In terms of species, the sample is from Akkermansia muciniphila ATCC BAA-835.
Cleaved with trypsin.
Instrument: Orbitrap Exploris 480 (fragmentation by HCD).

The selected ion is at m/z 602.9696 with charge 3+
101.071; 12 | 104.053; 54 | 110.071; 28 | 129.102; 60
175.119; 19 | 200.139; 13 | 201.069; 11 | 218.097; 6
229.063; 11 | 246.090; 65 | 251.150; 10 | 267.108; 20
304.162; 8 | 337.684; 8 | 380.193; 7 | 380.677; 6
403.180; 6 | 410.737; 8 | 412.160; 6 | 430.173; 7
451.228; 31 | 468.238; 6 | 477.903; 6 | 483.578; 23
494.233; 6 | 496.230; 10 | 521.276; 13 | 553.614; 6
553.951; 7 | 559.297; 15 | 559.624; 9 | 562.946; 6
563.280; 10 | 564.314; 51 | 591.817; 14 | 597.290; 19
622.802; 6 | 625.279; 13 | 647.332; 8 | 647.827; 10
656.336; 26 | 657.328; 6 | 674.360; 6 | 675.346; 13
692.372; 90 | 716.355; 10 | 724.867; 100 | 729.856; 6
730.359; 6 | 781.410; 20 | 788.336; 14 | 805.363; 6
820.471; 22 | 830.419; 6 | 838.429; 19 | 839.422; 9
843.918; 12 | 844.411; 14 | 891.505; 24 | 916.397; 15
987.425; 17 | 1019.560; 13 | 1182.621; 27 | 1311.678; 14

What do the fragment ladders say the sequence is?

The precursor has m/z 602.9696 and charge 3+, which gives a neutral mass of 1805.887 Da.

From the C-terminus, the y series, with water plus one proton (19.018) as its origin:
y1 175.119: +156.101 = R
y2 304.162: +129.043 = E
y3 451.228: +147.066 = F
y4 564.314: +113.086 = L/I
y5 692.372: +128.058 = Q
y6 820.471: +128.099 = K
y7 891.505: +71.034 = A
y8 1019.560: +128.055 = Q
y9 1182.621: +163.061 = Y
y10 1311.678: +129.057 = E
Last y -> MH+ (whole peptide): 495.22 = residues left unassigned

b ions in order from the N-terminus, measured from a proton (1.007):
b2 246.090: +245.083 = a gap that fits M + N (order open)
b4 496.230: +250.140 = a gap that fits H + L/I (order open)
b5 625.279: +129.049 = E
b6 788.336: +163.057 = Y
b7 916.397: +128.061 = Q
b8 987.425: +71.028 = A

Combined: [gap 245.083][gap 250.140]EYQAKQLFER. These steps give only the mass of each gap. Leu and Ile weigh the same, so both are written L.

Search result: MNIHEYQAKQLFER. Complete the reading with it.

The gap of 245.083 is MN, calculated 245.083.
The gap of 250.140 is IH, calculated 250.143.
Peptide mass: 1805.888 Da (calculated).

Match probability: 0.99
Interpreted peaks:
ion	m/z
Imm-Q	101.07
Imm-M	104.05
Imm-H	110.07
y1	175.12
int. AK	200.14
a2	218.10
b2-NH3	229.06
b2	246.09
int. IH	251.15
int. HE	267.11
y2	304.16
y5-H2O^2+	337.68
int. IHE	380.19
y6^2+	410.74
int. HEY-H2O	412.16
int. HEY	430.17
y3	451.23
a4	468.24
y11^3+	483.58
int. NIHE	494.23
b4	496.23
y12^3+	521.28
y4	564.31
y9^2+	591.82
p-NH3^3+	597.29
b5	625.28
y10-H2O^2+	647.33
y10-NH3^2+	647.83
y10^2+	656.34
y5-H2O	674.36
y5-NH3	675.35
y5	692.37
y11-NH3^2+	716.36
y11^2+	724.87
y12^2+	781.41
b6	788.34
y6	820.47
y13^2+	838.43
y7	891.51
b7	916.40
b8	987.43
y8	1019.56
y9	1182.62
y10	1311.68